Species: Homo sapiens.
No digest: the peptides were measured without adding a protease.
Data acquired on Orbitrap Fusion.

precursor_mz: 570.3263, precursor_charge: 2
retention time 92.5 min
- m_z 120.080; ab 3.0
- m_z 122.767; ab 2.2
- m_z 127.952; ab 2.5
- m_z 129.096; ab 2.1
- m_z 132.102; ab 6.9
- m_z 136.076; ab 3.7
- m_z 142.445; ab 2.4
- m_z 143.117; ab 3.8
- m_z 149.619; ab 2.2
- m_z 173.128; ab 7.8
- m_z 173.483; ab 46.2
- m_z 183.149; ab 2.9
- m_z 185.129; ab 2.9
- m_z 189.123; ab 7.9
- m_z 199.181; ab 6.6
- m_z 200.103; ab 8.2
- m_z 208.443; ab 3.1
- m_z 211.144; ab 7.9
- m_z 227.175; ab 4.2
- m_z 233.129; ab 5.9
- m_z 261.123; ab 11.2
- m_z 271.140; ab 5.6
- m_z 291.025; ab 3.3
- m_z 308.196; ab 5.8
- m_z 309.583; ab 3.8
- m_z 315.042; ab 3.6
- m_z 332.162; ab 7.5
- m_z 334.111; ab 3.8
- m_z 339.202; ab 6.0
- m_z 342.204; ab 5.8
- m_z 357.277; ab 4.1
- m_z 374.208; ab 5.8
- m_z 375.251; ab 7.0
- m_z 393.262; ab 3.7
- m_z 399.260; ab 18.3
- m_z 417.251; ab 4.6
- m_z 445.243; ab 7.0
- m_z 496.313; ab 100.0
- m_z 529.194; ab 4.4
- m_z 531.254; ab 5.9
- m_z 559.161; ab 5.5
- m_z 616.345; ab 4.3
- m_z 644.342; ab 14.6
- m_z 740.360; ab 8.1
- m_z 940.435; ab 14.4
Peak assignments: y1 +L = 132.10 | y2 +G = 189.12 | y4 +PL = 399.26 | y5 +P = 496.31 | b2 +AQ = 200.10 | b3 +A = 271.14 | b5 +PY = 531.25 | b6 +I = 644.34 | a6 = 616.35 | int(IP-CO) = 183.15 | int(IP) = 211.14 | int(PY-CO) = 233.13 | int(PY) = 261.12 | int(IPP) = 308.20 | int(APY) = 332.16 | int(PYI) = 374.21 | int(APYI) = 445.24 | imm. Y = 136.08
Suggested sequence: AQAPYIPPLGL, probability 0.99
Calculated monoisotopic mass: 1138.6386 Da; Precursor error: -0.5 ppm; Matched intensity: 58%; Bond coverage: 7 of 10; Protein's organism: Homo sapiens; Neutral mass: 1138.638 Da; Order taken from the database: A1-Q2, P4-Y5, P8-L9